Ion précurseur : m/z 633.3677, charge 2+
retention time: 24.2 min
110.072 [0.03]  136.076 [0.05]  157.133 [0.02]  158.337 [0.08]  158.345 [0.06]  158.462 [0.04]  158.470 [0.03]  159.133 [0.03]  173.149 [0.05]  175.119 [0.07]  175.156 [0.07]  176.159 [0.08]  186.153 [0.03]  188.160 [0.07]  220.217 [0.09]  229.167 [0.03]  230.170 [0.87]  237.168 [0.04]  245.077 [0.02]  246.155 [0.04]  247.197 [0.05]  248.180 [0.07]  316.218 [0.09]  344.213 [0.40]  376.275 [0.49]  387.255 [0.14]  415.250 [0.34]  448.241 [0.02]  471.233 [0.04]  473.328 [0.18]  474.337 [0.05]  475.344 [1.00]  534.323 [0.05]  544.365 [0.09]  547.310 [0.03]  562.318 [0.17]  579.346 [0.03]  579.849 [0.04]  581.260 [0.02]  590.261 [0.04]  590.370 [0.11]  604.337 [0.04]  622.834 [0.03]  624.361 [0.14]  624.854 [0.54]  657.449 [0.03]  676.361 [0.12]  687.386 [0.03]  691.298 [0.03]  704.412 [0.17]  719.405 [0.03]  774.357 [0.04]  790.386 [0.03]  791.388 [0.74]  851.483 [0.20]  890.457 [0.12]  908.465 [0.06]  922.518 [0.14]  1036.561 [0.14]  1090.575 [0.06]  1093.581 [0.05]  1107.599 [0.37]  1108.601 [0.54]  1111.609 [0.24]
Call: (+229.16)-NAFNDVK(+229.16) (99%)
Calculated mass: 1264.7181 Da | Bond coverage: 6 of 6 | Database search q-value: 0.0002 | Organism: Oceanidesulfovibrio marinus
Assigned peaks: 376.275 = y1; 475.344 = y2; 590.370 = y3; 704.412 = y4; 851.483 = y5; 922.518 = y6; 344.213 = b1; 415.250 = b2; 562.318 = b3; 676.361 = b4; 791.388 = b5; 890.457 = b6; 687.386 = y4-17; 774.357 = b5-17; 316.218 = a1; 387.255 = a2; 534.323 = a3; 624.361 = precursor-18^2; 624.854 = precursor-17^2; 230.170 = intact tag

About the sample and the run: The sample under study is from Oceanidesulfovibrio marinus. Recorded for this sample: run type: fraction series; strain: CS1; material: cells. The proteins underwent trypsin digestion. Which instrument and fragmentation? Q Exactive Plus and HCD.